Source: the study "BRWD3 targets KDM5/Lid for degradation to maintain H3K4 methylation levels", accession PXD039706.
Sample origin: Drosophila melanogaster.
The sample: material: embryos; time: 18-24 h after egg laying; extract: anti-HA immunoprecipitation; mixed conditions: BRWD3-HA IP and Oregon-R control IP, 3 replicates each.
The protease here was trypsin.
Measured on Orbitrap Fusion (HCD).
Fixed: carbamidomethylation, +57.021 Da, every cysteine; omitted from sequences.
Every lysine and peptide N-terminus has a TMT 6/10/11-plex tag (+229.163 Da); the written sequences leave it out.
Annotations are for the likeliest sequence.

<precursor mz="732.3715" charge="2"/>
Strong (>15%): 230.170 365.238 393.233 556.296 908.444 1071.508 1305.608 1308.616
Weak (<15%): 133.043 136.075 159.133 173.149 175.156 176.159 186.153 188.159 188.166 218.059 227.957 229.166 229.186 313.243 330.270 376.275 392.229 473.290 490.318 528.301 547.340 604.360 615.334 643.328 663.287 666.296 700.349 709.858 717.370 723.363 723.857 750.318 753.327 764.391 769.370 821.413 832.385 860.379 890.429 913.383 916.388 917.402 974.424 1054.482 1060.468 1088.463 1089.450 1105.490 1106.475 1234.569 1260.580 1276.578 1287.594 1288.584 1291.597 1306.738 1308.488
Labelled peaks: 376.275 is y(1) +K, 490.318 is y(2) +N, 547.340 is y(3) +G, 604.360 is y(4) +G, 764.391 is y(5) +C, 821.413 is y(6) +G, 908.444 is y(7) +S, 1071.508 is y(8) +Y, 393.233 is b(1) +Y, 556.296 is b(2) +Y, 643.328 is b(3) +S, 700.349 is b(4) +G, 860.379 is b(5) +C, 917.402 is b(6) +G, 974.424 is b(7) +G, 1088.463 is b(8) +N, 473.290 is y(2)-NH3, 890.429 is y(7)-H2O, 1054.482 is y(8)-NH3, 365.238 is a(1), 528.301 is a(2), 615.334 is a(3), 832.385 is a(5), 1060.468 is a(8), 723.363 is precursor-H2O^2+, 723.857 is precursor-NH3^2+, 218.059 is internal GC, 133.043 is immonium C(cam), 136.075 is immonium Y, 230.170 is tag ion
Candidates, best first:
* YYSGCGGNK (confident, 99%)
PTMs: only the fixed ones; Molecular formula: C58[13C]8H100N14[15N]2O19S; Calculated monoisotopic mass: 1462.7280 Da; Bonds covered: 8 of 8; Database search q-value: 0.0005; Protein match: Papilin (Ppn, Q868Z9); Specificity: one end was not made by the enzyme; Order not shown by the fragments: none